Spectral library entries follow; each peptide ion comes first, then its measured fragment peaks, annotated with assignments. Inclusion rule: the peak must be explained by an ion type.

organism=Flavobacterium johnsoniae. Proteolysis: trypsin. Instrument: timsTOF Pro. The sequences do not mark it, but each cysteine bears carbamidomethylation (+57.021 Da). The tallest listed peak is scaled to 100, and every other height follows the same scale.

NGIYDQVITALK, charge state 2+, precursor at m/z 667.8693
260.195=25 y2
267.146=7 b3-H2O
285.153=8 b3
407.155=5 internal YDQ
432.281=9 y4
545.367=18 y5
644.435=13 y6
772.490=35 y7
887.520=44 y8
1032.560=12 y9-H2O
1050.575=100 y9
1163.664=8 y10
1171.597=4 b11-NH3
Confidence: very high, 99%

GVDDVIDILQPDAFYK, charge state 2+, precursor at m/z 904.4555
310.176=35 y2
457.242=28 y3
468.203=15 b5-H2O
486.214=18 b5
581.286=23 b6-H2O
714.329=14 b7
740.361=100 y6
827.408=84 b8
868.429=95 y7
940.497=46 b9
981.509=77 y8
1068.559=20 b10
1209.615=70 y10
1322.701=34 y11
Confidence: very high, 99%

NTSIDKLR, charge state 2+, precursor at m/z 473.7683
303.129=36 b3
366.223=37 y6^2
416.746=48 y7^2
465.254=26 prec-NH3^2
465.753=29 prec-NH3^2 13C
531.329=100 y4
644.410=77 y5
731.442=60 y6
Confidence: very high, 99%